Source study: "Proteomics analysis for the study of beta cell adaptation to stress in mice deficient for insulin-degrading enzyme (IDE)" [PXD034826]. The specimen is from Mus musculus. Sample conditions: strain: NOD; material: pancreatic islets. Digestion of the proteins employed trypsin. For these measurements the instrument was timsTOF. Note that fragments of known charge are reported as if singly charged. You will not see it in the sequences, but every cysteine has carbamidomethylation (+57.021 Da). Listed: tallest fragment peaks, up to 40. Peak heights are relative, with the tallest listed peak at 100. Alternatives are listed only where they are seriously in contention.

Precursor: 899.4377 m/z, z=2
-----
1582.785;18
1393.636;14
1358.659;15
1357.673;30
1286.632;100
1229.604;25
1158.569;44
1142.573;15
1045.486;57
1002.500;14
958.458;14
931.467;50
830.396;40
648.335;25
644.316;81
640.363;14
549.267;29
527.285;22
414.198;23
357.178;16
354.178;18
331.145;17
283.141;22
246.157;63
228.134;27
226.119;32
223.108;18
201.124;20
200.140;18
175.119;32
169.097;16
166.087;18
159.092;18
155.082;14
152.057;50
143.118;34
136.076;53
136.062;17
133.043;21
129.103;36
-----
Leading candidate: SAGPQAGALSQWPWDAR
Match confidence: 99%
Chemical formula: C80H116N24O24 | Calculated monoisotopic mass: 1796.8594 Da | Precursor error: +0.8 ppm | Share of listed intensity explained: 53% | Backbone bonds with an ion: 11 of 16 | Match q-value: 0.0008 | From protein: Serine protease 53 (Prss53, Q571E5) | Neutral mass: 1796.861 Da
Fragment ions: 175.119: y1, 246.157: y2, 644.316: y5, 830.396: y6, 958.458: y7, 1045.486: y8, 1158.569: y9, 1229.604: y10, 1286.632: y11, 1357.673: y12, 1582.785: y14, 155.082: internal GP, 201.124: internal LS, 226.119: internal PQ, 283.141: internal GPQ, 354.178: internal AGPQ, 159.092: W immonium